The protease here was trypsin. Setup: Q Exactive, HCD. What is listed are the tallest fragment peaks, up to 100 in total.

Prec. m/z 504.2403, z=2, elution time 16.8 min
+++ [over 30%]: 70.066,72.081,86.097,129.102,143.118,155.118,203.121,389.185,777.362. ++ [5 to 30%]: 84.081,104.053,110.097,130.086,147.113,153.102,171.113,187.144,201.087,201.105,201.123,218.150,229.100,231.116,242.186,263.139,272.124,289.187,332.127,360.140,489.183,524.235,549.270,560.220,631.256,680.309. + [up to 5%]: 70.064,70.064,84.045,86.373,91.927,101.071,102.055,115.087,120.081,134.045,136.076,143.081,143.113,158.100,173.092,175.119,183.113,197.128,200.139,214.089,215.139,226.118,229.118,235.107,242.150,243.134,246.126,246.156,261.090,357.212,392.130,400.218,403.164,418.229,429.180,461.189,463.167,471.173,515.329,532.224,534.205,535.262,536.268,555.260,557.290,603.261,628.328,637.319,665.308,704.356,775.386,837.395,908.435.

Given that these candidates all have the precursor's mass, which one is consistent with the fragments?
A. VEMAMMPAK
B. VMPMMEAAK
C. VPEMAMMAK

VMPMMEAAK, choice B.

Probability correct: 99%
Assignments: P immonium (70.066); V immonium (72.081); E-18 immonium (84.045); K-17 immonium (84.081); E immonium (102.055); M immonium (104.053); int(AA-28) (115.087); y1-18 (129.102); y1-17 (130.086); int(AA) (143.081); y1 (147.113); int(EA-28) (173.092); y2-18 (200.139); int(EA) (201.087); y4-17(2+) (201.105); y2-17 (201.123); a2 (203.121); y2 (218.150); int(MP) (229.100); b2 (231.116); int(ME) (261.090); int(EAA) (272.124); y3 (289.187); int(MEA) (332.127); int(MPM) (360.140); y7(2+) (389.185); int(MME) (392.130); y4-18 (400.218); int(MEAA) (403.164); y4 (418.229); int(MMEA) (463.167); int(PMME) (489.183); y5 (549.270); int(PMMEA) (560.220); int(PMMEAA) (631.256); y6 (680.309); y7 (777.362)